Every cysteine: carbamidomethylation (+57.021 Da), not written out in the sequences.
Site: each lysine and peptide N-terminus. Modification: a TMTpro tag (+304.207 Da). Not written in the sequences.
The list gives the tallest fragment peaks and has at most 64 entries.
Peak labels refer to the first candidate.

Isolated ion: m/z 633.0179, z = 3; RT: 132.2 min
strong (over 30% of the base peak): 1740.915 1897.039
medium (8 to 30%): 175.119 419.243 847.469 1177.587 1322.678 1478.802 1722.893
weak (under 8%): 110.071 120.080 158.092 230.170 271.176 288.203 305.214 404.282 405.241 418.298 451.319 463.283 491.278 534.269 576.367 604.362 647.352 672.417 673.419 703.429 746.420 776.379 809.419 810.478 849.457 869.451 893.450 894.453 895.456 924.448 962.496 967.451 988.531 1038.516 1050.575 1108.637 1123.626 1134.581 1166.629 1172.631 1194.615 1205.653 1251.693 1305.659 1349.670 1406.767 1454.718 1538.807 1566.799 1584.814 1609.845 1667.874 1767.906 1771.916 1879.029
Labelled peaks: 175.12 y1 +R, 288.20 y2 +L, 419.24 y3 +M, 534.27 y4 +D, 647.35 y5 +L, 746.42 y6 +V, 847.47 y7 +T, 1194.62 y10 +PLD(na), 1406.77 y12 +LV, 491.28 b2 +GE, 604.36 b3 +L, 703.43 b4 +V, 1050.58 b7 +PLD(na), 1478.80 b11, 1609.85 b12 +M, 158.09 y1-NH3, 271.18 y2-NH3, 967.45 y8-NH3, 1177.59 y10-NH3, 463.28 a2, 576.37 a3, 1897.04 prec, 305.21 tag ion
Top hit: GELVPLDTVLDMLR plus a sodium ion in place of a proton (+21.982 Da), site not determined
Est. probability: 0.90
Protein match: Adenylate kinase isoenzyme 1 (Ak1, Q9R0Y5)
Species: Mus musculus

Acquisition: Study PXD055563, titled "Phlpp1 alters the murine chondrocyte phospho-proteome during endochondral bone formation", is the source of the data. This sample is of Mus musculus origin. Conditions of this sample: material: chondrocytes; extract: total protein (unenriched); fraction: 11. The protease here was trypsin. Instrument for these spectra: Orbitrap Fusion Lumos.